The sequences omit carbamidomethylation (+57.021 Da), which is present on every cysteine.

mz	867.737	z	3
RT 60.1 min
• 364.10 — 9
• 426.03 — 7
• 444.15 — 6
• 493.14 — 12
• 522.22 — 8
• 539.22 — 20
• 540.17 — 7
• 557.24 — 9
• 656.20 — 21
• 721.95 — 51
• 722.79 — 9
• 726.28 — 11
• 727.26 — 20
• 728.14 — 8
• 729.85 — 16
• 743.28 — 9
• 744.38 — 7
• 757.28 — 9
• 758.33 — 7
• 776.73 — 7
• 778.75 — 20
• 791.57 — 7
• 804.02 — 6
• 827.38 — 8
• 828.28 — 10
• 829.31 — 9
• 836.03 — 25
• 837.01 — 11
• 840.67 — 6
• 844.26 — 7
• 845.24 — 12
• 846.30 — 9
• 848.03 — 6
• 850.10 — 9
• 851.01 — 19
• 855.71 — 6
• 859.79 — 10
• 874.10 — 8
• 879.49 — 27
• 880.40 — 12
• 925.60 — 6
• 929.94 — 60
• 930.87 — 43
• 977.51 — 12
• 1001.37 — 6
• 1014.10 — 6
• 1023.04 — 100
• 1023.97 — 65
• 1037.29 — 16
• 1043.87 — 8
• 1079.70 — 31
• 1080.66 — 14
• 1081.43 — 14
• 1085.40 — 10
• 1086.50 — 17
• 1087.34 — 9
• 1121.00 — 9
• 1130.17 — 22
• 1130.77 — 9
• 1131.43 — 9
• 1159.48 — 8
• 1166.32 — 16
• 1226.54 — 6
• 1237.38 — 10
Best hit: DNLTLWTSDLPDEGDDAPKGDGAAK (fairly confident)
Molecular formula: C110H169N29O44
Monoisotopic mass: 2600.1878 Da
Share of listed intensity explained: 42%
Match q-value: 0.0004
Observed mass: 2600.189 Da
Annotated peaks: [(721.95, "y15 2+"), (778.75, "y16 2+"), (836.03, "y17 2+"), (879.49, "y18 2+"), (1023.04, "y20 2+"), (1079.70, "y21 2+"), (1130.17, "y22 2+"), (791.57, "y23 3+"), (557.24, "b5"), (844.26, "b7"), (1159.48, "b10"), (1014.10, "y20-H2O 2+"), (539.22, "b5-H2O"), (726.28, "b6-NH3 or y8-NH3"), (743.28, "b6 or y8"), (929.94, "y19 2+ or b17 2+")]

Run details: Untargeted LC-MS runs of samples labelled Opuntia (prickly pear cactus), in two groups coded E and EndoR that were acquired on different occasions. enzyme=trypsin. Fragment ions were generated by CID. Fragments were measured at unit resolution, so match them within 0.5 m/z.